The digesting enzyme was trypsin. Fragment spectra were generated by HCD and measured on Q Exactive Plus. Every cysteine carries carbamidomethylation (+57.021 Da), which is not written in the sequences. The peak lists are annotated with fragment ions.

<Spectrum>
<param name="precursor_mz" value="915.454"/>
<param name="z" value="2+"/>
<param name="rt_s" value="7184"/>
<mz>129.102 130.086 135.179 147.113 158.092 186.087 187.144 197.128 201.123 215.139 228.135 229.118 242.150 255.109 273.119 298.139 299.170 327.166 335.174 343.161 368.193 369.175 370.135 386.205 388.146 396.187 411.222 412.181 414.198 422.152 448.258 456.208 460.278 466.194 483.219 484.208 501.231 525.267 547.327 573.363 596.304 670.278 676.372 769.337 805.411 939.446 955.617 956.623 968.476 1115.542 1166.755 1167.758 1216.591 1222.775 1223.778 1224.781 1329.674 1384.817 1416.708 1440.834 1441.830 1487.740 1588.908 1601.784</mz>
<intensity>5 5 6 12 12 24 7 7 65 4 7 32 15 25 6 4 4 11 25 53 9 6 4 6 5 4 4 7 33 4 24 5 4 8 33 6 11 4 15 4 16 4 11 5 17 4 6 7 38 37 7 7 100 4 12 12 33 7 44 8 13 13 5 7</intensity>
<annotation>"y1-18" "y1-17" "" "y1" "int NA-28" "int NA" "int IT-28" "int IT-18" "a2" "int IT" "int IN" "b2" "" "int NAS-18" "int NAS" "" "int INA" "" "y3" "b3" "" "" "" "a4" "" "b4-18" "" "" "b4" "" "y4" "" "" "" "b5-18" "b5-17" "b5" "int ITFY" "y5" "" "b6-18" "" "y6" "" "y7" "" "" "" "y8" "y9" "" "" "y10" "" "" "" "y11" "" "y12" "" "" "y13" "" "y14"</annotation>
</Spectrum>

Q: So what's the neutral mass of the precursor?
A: (m/z − 1.00728) × 2 = 1828.893 Da.

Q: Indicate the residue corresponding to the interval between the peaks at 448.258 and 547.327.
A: The difference is 99.069, which corresponds to valine (V), residue mass 99.068.

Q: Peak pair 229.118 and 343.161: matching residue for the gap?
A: The gap is 114.043, which matches asparagine (N), residue mass 114.043.

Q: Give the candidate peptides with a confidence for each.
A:
1. DINASITFYEEVLGMK (prob. 99%)
Likely co-fragmented peptide: AAVFGCGPIGLLVIEALK/2 at m/z 914.52, with b3 242.150, y4 460.278, y5 573.363, y9 955.617, y12 1222.775